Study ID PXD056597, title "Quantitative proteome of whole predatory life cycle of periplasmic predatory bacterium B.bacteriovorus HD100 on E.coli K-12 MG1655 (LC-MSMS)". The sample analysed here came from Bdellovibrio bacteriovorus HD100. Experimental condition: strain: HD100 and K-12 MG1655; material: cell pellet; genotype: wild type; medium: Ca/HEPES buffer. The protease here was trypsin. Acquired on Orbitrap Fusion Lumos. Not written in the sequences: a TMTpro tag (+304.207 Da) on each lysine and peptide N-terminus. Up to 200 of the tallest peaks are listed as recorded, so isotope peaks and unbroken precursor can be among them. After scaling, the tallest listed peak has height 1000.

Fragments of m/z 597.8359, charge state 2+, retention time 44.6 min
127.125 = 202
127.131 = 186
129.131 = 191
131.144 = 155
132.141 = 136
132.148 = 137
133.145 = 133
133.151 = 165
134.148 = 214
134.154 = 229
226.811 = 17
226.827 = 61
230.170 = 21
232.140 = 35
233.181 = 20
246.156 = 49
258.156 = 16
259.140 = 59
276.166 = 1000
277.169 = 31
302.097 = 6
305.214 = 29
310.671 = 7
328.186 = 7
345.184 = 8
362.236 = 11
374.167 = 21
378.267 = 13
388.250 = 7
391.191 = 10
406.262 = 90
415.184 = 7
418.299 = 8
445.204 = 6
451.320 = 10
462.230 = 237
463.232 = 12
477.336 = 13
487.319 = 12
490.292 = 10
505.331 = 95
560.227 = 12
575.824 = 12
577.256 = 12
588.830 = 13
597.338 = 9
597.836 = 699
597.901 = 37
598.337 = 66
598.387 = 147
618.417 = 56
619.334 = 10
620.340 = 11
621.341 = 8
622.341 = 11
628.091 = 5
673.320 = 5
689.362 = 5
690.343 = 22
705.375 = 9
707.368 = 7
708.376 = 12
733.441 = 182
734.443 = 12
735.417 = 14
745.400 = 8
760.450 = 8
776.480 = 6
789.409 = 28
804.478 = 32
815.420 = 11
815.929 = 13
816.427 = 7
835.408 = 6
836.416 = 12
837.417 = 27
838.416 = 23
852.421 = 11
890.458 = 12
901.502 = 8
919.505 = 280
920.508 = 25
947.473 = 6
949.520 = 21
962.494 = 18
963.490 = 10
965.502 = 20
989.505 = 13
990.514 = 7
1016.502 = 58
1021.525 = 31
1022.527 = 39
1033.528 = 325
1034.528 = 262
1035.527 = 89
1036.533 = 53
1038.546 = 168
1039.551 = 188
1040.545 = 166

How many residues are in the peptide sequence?
Its length is 8 residues.

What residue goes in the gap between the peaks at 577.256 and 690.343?
Subtraction gives 113.087, which matches the residue mass of leucine or isoleucine (L/I) (113.084).

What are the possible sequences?
  TVLDADTR (99%)

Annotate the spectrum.
276.17 is y2; 597.84 is parent++; 919.51 is b6; 462.23 is y4; 134.15 is reporter ion; 134.15 is reporter ion; 127.13 is reporter ion; 129.13 is reporter ion; 127.13 is reporter ion; 733.44 is b4; 133.15 is reporter ion; 131.14 is reporter ion; 132.15 is reporter ion; 132.14 is reporter ion; 133.15 is reporter ion; 505.33 is b2; 406.26 is b1; 598.34 is parent++ isotope; 259.14 is y2-NH3; 618.42 is b3; 804.48 is b5; 277.17 is y2 isotope; 305.21 is whole tag; 789.41 is y7; 920.51 is b6 isotope; 690.34 is y6; 374.17 is y3-NH3; 258.16 is y2-H2O; 378.27 is a1; 588.83 is parent-H2O++; 477.34 is a2; 487.32 is b2-H2O; 560.23 is y5-NH3; 577.26 is y5; 463.23 is y4 isotope; 734.44 is b4 isotope; 391.19 is y3; 901.50 is b6-H2O; 415.18 is int. LDAD; 328.19 is int. VLD; 302.10 is int. DAD; 776.48 is a5; 445.20 is y4-NH3; 673.32 is y6-NH3

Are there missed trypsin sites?
It has none.

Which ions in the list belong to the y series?
y2, y3, y4, y5, y6 and y7.